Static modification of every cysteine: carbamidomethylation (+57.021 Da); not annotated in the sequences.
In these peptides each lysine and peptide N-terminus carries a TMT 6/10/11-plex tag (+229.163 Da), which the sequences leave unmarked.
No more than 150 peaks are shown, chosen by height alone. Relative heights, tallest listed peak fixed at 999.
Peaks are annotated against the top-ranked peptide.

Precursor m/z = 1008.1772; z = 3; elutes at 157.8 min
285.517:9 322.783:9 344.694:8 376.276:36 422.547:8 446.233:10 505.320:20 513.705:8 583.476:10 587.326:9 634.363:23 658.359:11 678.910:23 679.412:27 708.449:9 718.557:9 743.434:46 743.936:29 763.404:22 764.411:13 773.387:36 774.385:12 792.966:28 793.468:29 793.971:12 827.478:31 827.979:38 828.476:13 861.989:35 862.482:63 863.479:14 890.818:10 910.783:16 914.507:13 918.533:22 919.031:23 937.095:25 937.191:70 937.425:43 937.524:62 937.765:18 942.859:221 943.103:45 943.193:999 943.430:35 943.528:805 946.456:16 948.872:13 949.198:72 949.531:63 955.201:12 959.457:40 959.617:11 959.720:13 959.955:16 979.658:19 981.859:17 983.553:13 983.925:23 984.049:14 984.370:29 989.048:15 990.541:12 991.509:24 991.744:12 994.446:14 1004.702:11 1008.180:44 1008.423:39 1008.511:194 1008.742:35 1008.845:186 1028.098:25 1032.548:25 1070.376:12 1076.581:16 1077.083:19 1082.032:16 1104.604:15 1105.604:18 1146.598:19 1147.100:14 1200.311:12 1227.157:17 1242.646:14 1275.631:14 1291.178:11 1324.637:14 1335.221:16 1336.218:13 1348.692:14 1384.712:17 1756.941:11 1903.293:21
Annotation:
y1+ 376.276
y2+ 505.320
y3+ 634.363
y4+ 763.404
y5+ 862.482
y6+ 991.509
y7+ 1104.604
b3+ 587.326
b4+ 658.359
b5+ 773.387
b8++ 678.910
b9++ 743.434
b10++ 792.966
y14-H3PO4++ 1076.581
b11-H3PO4++ 827.478
precursor+++ 1008.180
b8++ 13C 679.412
b9++ 13C 743.936
y4+ 13C 764.411
b5+ 13C 774.385
b10++ 13C 793.468
b10++ 13C2 793.971
b11-H3PO4++ 13C 827.979
b11-H3PO4++ 13C2 828.476
y5+ 13C 863.479
y14-H3PO4++ 13C 1077.083
y7+ 13C 1105.604
Proposed peptide: DLEADILKEVS[Phospho]S[Phospho]LEVEEEK (prob. 99%)
Modified residues: phosphorylation on S11 and phosphorylation on S12
Theoretical neutral mass: 3021.5056 Da
Precursor mass error: +1.4 ppm
Explained intensity: 15%
Cleavages seen: 13 of 18
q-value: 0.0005
Protein: Circumsporozoite protein (PF3D7_0220000, O96275)
Residues: 1147-1165
Taxon: Plasmodium falciparum
Order not shown by the fragments: D1-E3, I6-K8

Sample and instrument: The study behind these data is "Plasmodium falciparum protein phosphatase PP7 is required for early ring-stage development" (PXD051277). This sample is of Plasmodium falciparum 3D7 origin. The sample: strain: 3D7 DiCre PP7-HA:loxP; material: schizonts (saponin-lysed parasite pellet); medium: RPMI 1640 with Albumax II in human erythrocytes; extract: SMOAC phosphopeptide enrichment, basic reversed-phase fractionation; tmt channels: vehicle (DMSO) vs rapamycin-induced PP7 disruption, 5 each; fraction: fraction 4. The peptides come from proteins digested with trypsin. Mass spectrometer Orbitrap Eclipse, fragmentation CID.